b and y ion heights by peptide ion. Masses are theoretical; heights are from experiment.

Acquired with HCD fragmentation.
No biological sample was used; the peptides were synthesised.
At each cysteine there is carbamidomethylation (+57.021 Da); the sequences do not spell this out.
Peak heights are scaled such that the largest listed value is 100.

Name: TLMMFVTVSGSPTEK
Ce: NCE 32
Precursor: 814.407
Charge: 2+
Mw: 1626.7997
x: [905.457,705.341,215.139,1004.526,474.256,346.180,1151.594,804.410,618.309,1282.635,1413.675,561.288,477.220,624.288,147.113,723.357,276.155,377.203]
height: [100.0,82.4,69.1,60.5,60.2,49.3,49.3,38.8,32.2,26.3,16.8,16.0,8.5,6.2,4.5,2.6,2.5,2.3]
ion: ["y9","y7","b2","y10","y4","b3","y11","y8","y6","y12","y13","y5","b4","b5","y1","b6","y2","y3"]

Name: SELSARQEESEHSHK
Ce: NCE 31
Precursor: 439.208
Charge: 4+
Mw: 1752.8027
x: [513.250,712.829,217.082,475.555,147.113,669.313,508.263,724.337,371.204,362.672,446.545,254.635,284.172,427.194,1030.480,637.305,330.166]
height: [100.0,79.4,67.2,53.8,17.7,17.7,13.0,12.6,11.8,9.2,8.9,8.6,8.1,6.7,5.1,4.9,3.7]
ion: ["y13 3+","y12 2+","b2","y12 3+","y1","y11 2+","y4","y6","y3","y6 2+","y11 3+","y4 2+","y2","y7 2+","b9","y5","b3"]

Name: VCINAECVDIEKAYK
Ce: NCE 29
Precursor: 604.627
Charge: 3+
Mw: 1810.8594
x: [260.106,776.887,720.345,866.462,856.903,663.324,1125.561,965.530,751.435,638.351,147.113,381.213,1254.604,310.176,563.284,627.805,509.308,1325.641,558.270,373.190,687.313,1439.683,433.735,487.233,376.221,847.344,483.269,1061.439,255.158]
height: [100.0,81.0,74.2,51.5,43.8,32.0,30.4,23.8,20.7,20.6,18.7,17.9,17.7,16.4,15.8,15.6,14.7,11.3,9.6,9.1,6.8,6.2,5.3,4.1,4.0,2.8,2.1,1.0,0.5]
ion: ["b2","y13 2+","y12 2+","y7","y14 2+","y11 2+","y9","y8","y6","y5","y1","y3","y10","y2","y9 2+","y10 2+","y4","y11","b5","b3","b6","y12","y7 2+","b4","y6 2+","b7","y8 2+","b9","y4 2+"]

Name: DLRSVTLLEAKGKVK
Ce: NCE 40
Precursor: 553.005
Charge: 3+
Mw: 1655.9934
x: [785.452,229.118,672.367,147.113,431.298,759.472,630.430,898.536,571.320,559.393,1027.578,246.181,336.687,472.251,315.719,514.293,1098.615,374.276,393.229,706.417,280.200,380.240]
height: [100.0,99.9,99.0,63.8,47.5,41.6,33.8,28.3,27.9,27.3,22.1,18.9,16.0,9.1,8.7,8.4,6.6,6.0,5.9,5.6,5.4,4.5]
ion: ["b7","b2","b6","y1","y4","y7","y6","b8","b5","y5","b9","y2","b6 2+","b4","y6 2+","b9 2+","b10","y3","b7 2+","b13 2+","y5 2+","y7 2+"]

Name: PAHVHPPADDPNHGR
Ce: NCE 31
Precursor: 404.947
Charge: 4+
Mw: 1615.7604
x: [290.651,538.249,369.199,580.295,489.723,483.242,542.283,359.169,306.156,519.244,232.140,169.097,405.224,185.103,441.197,175.119,978.439,507.243,461.730,483.564,881.386,326.818,348.165,810.349,271.645,606.779,695.322,242.125]
height: [100.0,68.0,59.1,57.8,52.8,35.3,34.8,34.7,34.0,31.0,28.6,27.1,25.2,19.0,15.6,12.6,12.2,10.0,10.0,9.8,9.6,9.3,9.1,8.9,8.6,7.9,7.2,6.4]
ion: ["y5 2+","y10 2+","y3","y5","y9 2+","y4","b5","y10 3+","b3","b10 2+","y2","b2","b4","y3 2+","y8 2+","y1","y9","y14 3+","b9 2+","y13 3+","y8","y9 3+","y6 2+","y7","b5 2+","y11 2+","y6","y4 2+"]

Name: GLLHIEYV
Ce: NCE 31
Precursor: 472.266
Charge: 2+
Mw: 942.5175
x: [663.382,118.086,421.256,534.340,281.150,826.446,171.113,773.419,332.195,660.335]
height: [100.0,79.3,46.1,39.7,37.6,34.1,6.5,5.0,2.8,2.0]
ion: ["b6","y1","b4","b5","y2","b7","b2","y6","b6 2+","y5"]

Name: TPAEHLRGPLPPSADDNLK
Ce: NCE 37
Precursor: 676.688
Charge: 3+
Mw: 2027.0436
x: [859.416,147.113,956.468,1072.590,199.108,430.211,478.738,762.363,270.145,489.267,536.799,431.730,374.240,915.479,604.294,260.197,675.331,480.257,399.187,862.453,879.960,746.910,649.330,815.439]
height: [100.0,68.4,62.2,48.6,41.2,41.1,39.1,31.3,30.1,24.5,23.6,20.8,20.4,19.4,18.9,18.8,18.2,13.6,13.4,11.1,10.3,9.1,9.1,8.2]
ion: ["y8","y1","y9","b10","b2","y8 2+","y9 2+","y7","b3","y4","b10 2+","b8 2+","y3","y17 2+","y5","y2","y6","b9 2+","b4","b8","y16 2+","y14 2+","b6","y15 2+"]

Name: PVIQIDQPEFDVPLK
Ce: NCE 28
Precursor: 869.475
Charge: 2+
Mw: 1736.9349
x: [197.128,357.250,944.509,1187.594,438.271,310.213,456.318,551.355,1300.678,1072.567,666.382,147.113,571.345,794.441,1428.737,1541.821,1381.700,1282.631,847.456,771.414,260.197,718.413]
height: [100.0,96.2,59.7,56.2,55.6,45.0,41.4,38.6,33.3,28.4,27.9,23.3,22.2,21.8,18.4,15.3,13.6,13.4,11.6,7.6,6.8,4.7]
ion: ["b2","y3","y8","y10","b4","b3","y4","b5","y11","y9","b6","y1","y5","b7","y12","y13","b12","b11","y7","y13 2+","y2","y6"]

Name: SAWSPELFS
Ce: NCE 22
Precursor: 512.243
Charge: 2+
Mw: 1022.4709
x: [106.050,771.367,253.118,918.436,159.076]
height: [100.0,80.7,61.3,61.1,22.6]
ion: ["y1","b7","y2","b8","b2"]